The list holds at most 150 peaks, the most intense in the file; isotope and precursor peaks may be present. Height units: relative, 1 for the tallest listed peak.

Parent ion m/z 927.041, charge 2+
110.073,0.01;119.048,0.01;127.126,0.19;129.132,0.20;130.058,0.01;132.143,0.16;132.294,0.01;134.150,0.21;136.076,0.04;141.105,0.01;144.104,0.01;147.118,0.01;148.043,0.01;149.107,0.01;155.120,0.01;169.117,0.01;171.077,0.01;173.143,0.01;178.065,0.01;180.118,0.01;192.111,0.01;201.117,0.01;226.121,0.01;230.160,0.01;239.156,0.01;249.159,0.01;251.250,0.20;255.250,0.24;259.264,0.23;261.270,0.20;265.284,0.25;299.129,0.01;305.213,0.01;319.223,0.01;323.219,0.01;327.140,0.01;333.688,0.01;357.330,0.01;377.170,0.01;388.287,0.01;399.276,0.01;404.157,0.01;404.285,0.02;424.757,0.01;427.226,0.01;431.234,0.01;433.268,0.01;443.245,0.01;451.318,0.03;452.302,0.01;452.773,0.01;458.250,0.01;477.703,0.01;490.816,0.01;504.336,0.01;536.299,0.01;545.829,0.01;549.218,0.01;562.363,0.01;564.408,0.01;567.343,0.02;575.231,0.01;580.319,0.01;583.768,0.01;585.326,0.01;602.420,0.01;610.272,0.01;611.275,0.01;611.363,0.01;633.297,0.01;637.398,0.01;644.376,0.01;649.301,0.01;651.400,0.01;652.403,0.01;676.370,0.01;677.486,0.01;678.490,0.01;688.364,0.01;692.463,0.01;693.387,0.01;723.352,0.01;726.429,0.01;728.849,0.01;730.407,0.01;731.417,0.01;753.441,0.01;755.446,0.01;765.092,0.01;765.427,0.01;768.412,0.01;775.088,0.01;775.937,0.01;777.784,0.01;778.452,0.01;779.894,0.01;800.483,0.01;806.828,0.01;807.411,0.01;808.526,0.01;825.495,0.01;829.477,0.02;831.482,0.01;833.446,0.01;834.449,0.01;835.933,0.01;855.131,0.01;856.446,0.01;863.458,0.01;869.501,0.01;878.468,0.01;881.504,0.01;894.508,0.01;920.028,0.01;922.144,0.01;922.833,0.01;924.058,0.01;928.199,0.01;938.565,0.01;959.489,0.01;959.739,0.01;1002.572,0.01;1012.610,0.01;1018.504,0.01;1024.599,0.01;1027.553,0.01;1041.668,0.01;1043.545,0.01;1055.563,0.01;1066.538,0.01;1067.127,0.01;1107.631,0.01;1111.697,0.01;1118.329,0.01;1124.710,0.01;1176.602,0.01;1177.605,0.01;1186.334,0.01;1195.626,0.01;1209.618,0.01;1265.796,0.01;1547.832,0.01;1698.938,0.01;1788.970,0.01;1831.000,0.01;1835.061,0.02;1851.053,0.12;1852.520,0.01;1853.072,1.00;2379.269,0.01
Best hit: (tmtpro)-VYYVSEMILK(tmtpro)
ID confidence: fairly high
Elemental formula: C75[13C]14H143N13[15N]4O22S
Share of listed intensity explained: 52%
Backbone bonds with an ion: 8 of 9
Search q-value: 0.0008
Observed mass: 1852.067 Da
Peak assignments: 127.126 -> reporter | 129.132 -> reporter | 132.143 -> reporter | 134.150 -> reporter | 136.076 -> imm Y | 305.213 -> tag ion | 404.285 -> b1 | 451.318 -> y1 | 564.408 -> y2 | 567.343 -> b2 | 677.486 -> y3 | 730.407 -> b3 | 731.417 -> b3 isotope | 808.526 -> y4 | 829.477 -> b4 | 1024.599 -> y6 | 1027.553 -> b6-H2O | 1176.602 -> b7 | 1177.605 -> b7 isotope | 1853.072 -> p

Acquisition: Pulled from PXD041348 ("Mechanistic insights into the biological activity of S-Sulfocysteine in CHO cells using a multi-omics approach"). Species: Cricetulus griseus. Sample details: run type: fraction series; strain: CHO-K1 GS; material: cells; extract: tryptic peptides, high pH reversed-phase fraction; fraction: fraction 4. The peptides come from proteins digested with trypsin. Acquired on timsTOF Pro.